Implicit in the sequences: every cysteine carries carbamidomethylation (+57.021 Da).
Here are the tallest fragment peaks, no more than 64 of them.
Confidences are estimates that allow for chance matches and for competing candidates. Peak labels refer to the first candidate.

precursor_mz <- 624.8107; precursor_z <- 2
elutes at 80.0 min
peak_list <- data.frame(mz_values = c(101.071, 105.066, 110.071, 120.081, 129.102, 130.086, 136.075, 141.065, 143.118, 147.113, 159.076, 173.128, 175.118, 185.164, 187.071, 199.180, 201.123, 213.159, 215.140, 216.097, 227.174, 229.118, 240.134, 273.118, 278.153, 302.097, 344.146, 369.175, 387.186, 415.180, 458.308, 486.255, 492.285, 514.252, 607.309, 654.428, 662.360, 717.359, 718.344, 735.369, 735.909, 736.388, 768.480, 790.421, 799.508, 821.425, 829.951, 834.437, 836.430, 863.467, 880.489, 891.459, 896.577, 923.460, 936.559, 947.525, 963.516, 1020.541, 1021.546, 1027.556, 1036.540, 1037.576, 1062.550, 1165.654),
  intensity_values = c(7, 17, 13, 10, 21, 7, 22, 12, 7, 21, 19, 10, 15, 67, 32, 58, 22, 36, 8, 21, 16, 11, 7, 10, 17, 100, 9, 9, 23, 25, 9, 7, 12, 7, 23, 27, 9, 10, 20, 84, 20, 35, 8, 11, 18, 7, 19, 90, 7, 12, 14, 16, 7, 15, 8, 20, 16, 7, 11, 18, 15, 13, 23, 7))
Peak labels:
147.113  y1 +K
278.153  y2 +M
492.285  y4 +TI
607.309  y5 +D
735.369  y6 +Q
834.437  y7 +V
947.525  y8 +L
1062.550  y9 +D
187.071  b2 +AD
302.097  b3 +D
415.180  b4 +L
514.252  b5 +V
129.102  y1-18
130.086  y1-17
717.359  y6-18
718.344  y6-17
159.076  a2
387.186  a4
486.255  a5
344.146  internal DDL
101.071  immonium Q
ID: ADDLVQDTIMK
Match confidence: high, 99%
Alternative assignments: n/a
Formula: C52H89N13O20S
Intensity explained: 45%
Backbone bonds with an ion: 8 of 10
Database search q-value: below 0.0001
Observed mass: 1247.607 Da
Order taken from the database: A1-D2, T8-I9
Further peaks fit a co-eluting peptide: LVLSSSPGGYLR/2 at m/z 624.85, with y1 175.118, b2 213.159, y6 662.360, y8 836.430, y9 923.460, y10 1036.540

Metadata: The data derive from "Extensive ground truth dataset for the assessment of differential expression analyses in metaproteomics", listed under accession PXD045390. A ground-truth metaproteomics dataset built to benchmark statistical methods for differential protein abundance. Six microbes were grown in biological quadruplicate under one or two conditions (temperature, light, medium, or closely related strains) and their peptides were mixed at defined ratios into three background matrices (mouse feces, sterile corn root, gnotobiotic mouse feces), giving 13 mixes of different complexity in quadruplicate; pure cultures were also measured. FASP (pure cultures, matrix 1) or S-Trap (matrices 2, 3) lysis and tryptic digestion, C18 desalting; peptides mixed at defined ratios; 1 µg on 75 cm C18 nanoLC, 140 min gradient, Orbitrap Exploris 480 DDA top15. The protease used was trypsin. Acquisition details: instrument Orbitrap Exploris 480, fragmentation HCD.